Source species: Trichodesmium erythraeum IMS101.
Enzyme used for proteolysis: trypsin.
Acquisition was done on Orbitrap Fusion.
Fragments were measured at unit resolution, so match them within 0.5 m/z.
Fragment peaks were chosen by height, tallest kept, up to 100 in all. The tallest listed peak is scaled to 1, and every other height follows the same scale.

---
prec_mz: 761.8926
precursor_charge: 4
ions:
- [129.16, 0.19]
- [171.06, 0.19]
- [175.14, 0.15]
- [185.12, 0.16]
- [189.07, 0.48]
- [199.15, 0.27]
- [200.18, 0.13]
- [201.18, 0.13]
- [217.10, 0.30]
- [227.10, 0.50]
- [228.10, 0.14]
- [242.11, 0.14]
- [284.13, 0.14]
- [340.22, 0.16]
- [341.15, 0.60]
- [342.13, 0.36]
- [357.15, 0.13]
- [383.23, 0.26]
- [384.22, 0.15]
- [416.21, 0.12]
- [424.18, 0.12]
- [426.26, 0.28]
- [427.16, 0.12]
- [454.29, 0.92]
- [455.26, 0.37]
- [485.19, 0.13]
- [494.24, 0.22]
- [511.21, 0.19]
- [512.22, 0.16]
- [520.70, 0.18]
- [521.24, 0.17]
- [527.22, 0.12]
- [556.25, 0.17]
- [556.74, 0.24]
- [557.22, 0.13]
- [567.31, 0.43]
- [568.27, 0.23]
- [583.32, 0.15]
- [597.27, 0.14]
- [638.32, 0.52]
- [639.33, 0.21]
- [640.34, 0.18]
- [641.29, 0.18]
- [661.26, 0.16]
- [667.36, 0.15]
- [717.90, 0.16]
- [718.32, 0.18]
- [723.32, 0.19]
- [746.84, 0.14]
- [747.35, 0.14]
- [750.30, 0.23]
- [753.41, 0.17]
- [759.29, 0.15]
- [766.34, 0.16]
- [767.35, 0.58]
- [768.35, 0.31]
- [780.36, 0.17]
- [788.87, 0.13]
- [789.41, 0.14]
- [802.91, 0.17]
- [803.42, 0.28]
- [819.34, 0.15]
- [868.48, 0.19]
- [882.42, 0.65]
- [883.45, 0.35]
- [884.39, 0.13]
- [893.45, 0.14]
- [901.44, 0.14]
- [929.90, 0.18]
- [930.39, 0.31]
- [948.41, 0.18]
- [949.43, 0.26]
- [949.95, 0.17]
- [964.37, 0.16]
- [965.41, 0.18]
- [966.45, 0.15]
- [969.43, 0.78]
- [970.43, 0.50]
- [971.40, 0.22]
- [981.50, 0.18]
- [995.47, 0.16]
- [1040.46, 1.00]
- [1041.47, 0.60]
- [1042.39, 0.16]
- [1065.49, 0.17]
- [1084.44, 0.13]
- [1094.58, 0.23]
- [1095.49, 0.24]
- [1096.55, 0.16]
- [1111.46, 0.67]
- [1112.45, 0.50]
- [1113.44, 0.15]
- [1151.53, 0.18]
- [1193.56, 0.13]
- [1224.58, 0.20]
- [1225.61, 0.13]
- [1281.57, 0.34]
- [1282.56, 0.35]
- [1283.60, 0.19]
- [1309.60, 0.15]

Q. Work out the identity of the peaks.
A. y1 175.14, a2 189.07, b2 217.10, y5 2+ 284.13, y3 383.23, y4 454.29, y4 13C 455.26, y9 2+ 485.19, y10 2+ 520.70, y11 2+ 556.25, y5 567.31, y6 638.32, y6 13C 639.33, y13 2+ 641.29, y7-NH3 750.30, y7 767.35, y7 13C 768.35, y17 2+ or y25 3+ 868.48, y8 882.42, y8 13C 883.45, y9 969.43, y9 13C 970.43, y10 1040.46, y10 13C 1041.47, y11 1111.46, y11 13C 1112.45, y12 1224.58, y12 13C 1225.61, y13 1281.57, y13 13C 1282.56, b12 1309.60

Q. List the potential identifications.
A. SEPENLGPDLEKVELIGLAASDEAIAHAR, firm, 99%